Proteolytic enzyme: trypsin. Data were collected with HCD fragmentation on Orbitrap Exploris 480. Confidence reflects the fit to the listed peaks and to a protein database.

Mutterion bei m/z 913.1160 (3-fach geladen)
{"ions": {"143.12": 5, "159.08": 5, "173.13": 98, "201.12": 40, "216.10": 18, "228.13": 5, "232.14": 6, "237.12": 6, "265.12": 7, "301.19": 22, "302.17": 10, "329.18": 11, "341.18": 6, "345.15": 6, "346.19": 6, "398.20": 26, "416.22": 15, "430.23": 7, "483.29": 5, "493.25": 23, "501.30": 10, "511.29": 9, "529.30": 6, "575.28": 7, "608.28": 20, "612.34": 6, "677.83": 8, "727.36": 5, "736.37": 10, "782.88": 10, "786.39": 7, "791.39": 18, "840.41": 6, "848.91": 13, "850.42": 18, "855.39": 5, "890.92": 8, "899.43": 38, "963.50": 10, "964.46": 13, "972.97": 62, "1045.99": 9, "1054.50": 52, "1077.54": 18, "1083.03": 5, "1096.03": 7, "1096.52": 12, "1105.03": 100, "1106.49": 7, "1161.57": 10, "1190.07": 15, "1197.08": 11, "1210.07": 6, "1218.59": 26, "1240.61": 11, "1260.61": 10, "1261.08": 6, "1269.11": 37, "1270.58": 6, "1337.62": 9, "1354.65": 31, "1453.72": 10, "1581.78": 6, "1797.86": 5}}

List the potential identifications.
SITGGITYFTDQVNYNLNKDFNGR [0.99]

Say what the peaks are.
m/z 159.08: TG internal
m/z 173.13: a2
m/z 201.12: b2
m/z 216.10: TGG internal
m/z 228.13: QV internal
m/z 232.14: y2
m/z 237.12: TY-CO internal
m/z 265.12: TY internal
m/z 302.17: b3
m/z 329.18: ITGG internal
m/z 341.18: b4-H2O
m/z 346.19: y3
m/z 398.20: b5-H2O
m/z 416.22: b5
m/z 493.25: y4
m/z 511.29: b6-H2O
m/z 529.30: b6
m/z 608.28: y5
m/z 612.34: b7-H2O
m/z 677.83: y11²⁺
m/z 727.36: y12²⁺
m/z 736.37: y6
m/z 782.88: y13-NH3²⁺
m/z 791.39: y13²⁺
m/z 848.91: y14²⁺
m/z 850.42: y7
m/z 890.92: y15-NH3²⁺
m/z 899.43: y15²⁺
m/z 963.50: y8
m/z 964.46: y16-NH3²⁺
m/z 972.97: y16²⁺
m/z 1045.99: y17-NH3²⁺
m/z 1054.50: y17²⁺
m/z 1077.54: y9
m/z 1096.03: y18-H2O²⁺
m/z 1096.52: y18-NH3²⁺
m/z 1105.03: y18²⁺
m/z 1161.57: y19²⁺
m/z 1190.07: y20²⁺
m/z 1210.07: y21-NH3²⁺
m/z 1218.59: y21²⁺
m/z 1240.61: y10
m/z 1260.61: y22-NH3²⁺
m/z 1269.11: y22²⁺
m/z 1337.62: y11-NH3
m/z 1354.65: y11
m/z 1453.72: y12
m/z 1581.78: y13
m/z 1797.86: y15

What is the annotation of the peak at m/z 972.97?
The identity of the m/z 972.97 peak is y16²⁺: the last 16 residues (FTDQVNYNLNKDFNGR), charge 2+.

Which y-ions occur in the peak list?
y2, y3, y4, y5, y6, y7, y8, y9, y10, y11, y12, y13, y14, y15, y16, y17, y18, y19, y20, y21 and y22.